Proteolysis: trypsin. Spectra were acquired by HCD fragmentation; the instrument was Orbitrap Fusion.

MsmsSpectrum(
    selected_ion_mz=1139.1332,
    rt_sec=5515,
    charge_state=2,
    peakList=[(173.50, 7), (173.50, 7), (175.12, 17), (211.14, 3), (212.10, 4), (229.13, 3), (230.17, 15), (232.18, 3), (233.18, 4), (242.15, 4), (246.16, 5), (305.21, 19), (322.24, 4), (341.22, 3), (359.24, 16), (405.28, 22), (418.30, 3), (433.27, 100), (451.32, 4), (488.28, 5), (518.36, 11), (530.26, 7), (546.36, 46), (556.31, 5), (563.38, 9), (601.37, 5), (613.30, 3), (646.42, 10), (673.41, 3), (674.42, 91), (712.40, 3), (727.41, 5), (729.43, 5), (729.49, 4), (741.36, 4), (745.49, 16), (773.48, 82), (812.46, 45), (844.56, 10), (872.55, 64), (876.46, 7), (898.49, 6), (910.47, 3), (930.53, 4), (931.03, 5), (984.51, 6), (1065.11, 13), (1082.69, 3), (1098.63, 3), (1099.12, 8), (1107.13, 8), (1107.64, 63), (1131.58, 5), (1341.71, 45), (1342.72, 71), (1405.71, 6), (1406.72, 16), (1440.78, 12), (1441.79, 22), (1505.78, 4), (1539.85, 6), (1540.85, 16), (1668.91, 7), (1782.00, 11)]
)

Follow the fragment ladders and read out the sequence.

The uncharged mass of the precursor at m/z 1139.1332 (2+) is 2276.252 Da.

y ions, from the C-terminus, starting at water plus a proton (19.018):
y1 175.12: +156.10 = R
y2 246.16: +71.04 = A
y3 359.24: +113.08 = L/I
y4 488.28: +129.04 = E
y5 601.37: +113.09 = L/I
y6 729.43: +128.06 = Q
y7 876.46: +147.03 = M(+15.99)
y(n) 1405.71: +529.25 = residues left unassigned
Final y -> MH+: 871.55 = residues left unassigned

b series, read from the N-terminus, beginning at a proton (1.007):
b1 433.27: +432.26 = Q with the terminal +304.21
b2 546.36: +113.09 = L/I
b3 674.42: +128.06 = Q
b4 773.48: +99.06 = V
b5 872.55: +99.07 = V
b7 1082.69: +210.14 = a gap that may be L/I + P (this step gives no order)

Across the two ladders, b 1082.69 to the complement of y 876.46: 319.12 = residues left unassigned

From these steps alone: [+304.2071]-QLQVV<210.14><319.12>M[+15.9949]QLELAR. Mass does not tell L from I, so L stands for either.

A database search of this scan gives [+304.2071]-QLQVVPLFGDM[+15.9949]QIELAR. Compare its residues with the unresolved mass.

The gap of 210.14 is PL, calculated 210.137.
The gap of 319.12 is FGD, calculated 319.117.
The whole peptide comes to 2276.252 Da, against 2276.252 measured.

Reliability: 99%
Explained peaks: 433.27 b1, 674.42 b3, 773.48 b4, 1342.72 y12-CH4SO iso1, 872.55 b5, 546.36 b2, 1341.71 y12-CH4SO, 812.46 y7-CH4SO, 405.28 a1, 1441.79 y13-CH4SO iso1, 305.21 tag ion, 175.12 y1, 745.49 a4, 359.24 y3, 1440.78 y13-CH4SO, 518.36 a2, 646.42 a3, 844.56 a5, 1107.13 parent-CH4SO²⁺, 876.46 y7, 530.26 int(PLFGD), 984.51 y9-CH4SO, 1405.71 y12, 1539.85 y14-CH4SO, 729.43 y6, 246.16 y2, 601.37 y5, 1131.58 y10-CH4SO, 488.28 y4, 242.15 int(LQ), 341.22 int(LQV), 712.40 y6-NH3, 229.13 y2-NH3, 1082.69 b7, 211.14 int(PL)